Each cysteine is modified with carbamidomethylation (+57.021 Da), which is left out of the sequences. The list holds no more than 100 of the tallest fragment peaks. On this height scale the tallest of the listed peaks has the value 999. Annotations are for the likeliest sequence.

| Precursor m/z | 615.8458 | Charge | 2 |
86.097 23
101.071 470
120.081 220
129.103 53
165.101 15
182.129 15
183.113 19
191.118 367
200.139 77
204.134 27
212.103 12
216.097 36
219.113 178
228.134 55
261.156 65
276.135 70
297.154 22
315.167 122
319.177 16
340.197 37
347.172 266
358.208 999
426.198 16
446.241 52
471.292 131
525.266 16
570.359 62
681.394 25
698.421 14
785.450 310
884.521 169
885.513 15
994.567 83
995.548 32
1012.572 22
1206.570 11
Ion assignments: y4 at 358.208 | Q immonium at 101.071 | a2 at 191.118 | y8 at 785.450 | b3 at 347.172 | F immonium at 120.081 | b2 at 219.113 | y9 at 884.521 | y5 at 471.292 | internal QVS at 315.167 | y10-H2O at 994.567 | internal QV-CO at 200.139 | internal FQ at 276.135 | y3 at 261.156 | y6 at 570.359 | internal QV at 228.134 | y1-H2O at 129.103 | b4 at 446.241 | y4-H2O at 340.197 | internal SQ at 216.097 | y10-NH3 at 995.548 | y2 at 204.134 | y7-NH3 at 681.394 | L/I immonium at 86.097 | y10 at 1012.572 | internal QVS-H2O at 297.154 | a3 at 319.177 | y7 at 698.421 | internal PGG at 212.103
Interpretation: AFQVSQVLPGGK
How sure: 0.99
Other candidates: none in contention
PTMs: none
Molecular formula: C56H91N15O16
Precursor mass error: +0.2 ppm
Intensity explained: 97%
Backbone bonds with an ion: 9 of 11
Source protein: Putative Mg-chelatase subunit (NVIE_008220, A0A060HIB4)
Residues: 460-471
Residues the ladder does not order: A1-F2, G11-K12

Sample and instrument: Species of origin: Nitrososphaera viennensis EN76. The proteins were cleaved with trypsin. MS instrument: Q Exactive Plus. Where isotope peaks gave a fragment's charge, it was converted to its singly charged m/z.